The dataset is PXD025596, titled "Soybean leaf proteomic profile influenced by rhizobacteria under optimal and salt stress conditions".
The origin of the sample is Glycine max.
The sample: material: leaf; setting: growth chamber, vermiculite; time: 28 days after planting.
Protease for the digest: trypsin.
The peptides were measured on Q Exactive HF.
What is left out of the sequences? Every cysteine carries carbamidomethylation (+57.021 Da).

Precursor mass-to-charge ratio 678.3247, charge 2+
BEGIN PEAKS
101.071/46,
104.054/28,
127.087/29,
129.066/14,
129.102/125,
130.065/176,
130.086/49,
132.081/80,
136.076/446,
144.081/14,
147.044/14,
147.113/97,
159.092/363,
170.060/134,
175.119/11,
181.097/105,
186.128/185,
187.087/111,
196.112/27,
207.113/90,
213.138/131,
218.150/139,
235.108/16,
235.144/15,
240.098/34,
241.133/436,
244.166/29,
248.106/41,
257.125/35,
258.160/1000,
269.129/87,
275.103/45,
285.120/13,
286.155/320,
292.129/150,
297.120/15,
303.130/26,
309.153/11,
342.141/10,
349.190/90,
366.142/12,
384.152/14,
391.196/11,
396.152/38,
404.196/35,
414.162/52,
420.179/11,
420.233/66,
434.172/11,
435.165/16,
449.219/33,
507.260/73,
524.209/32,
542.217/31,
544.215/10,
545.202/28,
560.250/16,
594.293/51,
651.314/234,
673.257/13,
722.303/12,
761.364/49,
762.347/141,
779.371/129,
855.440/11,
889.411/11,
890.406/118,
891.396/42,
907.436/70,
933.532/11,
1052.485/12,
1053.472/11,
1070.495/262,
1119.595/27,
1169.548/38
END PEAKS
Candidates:
1. WVYQQGSSAMAK 99%
Modified residues: none
Elemental formula: C60H90N16O18S
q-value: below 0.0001
Order not shown by the fragments: W1-V2, S8-A9
Matched peaks:
147.113  y1
218.150  y2
349.190  y3
507.260  y5
594.293  y6
651.314  y7
779.371  y8
907.436  y9
1070.495  y10
286.155  b2
449.219  b3
129.102  y1-H2O
130.086  y1-NH3
761.364  y8-H2O
890.406  y9-NH3
1052.485  y10-H2O
1053.472  y10-NH3
560.250  b4-NH3
258.160  a2
257.125  int. QQ
292.129  int. YQ
303.130  int. GSSA
391.196  int. VYQ
101.071  Imm-Q
104.054  Imm-M
136.076  Imm-Y
159.092  Imm-W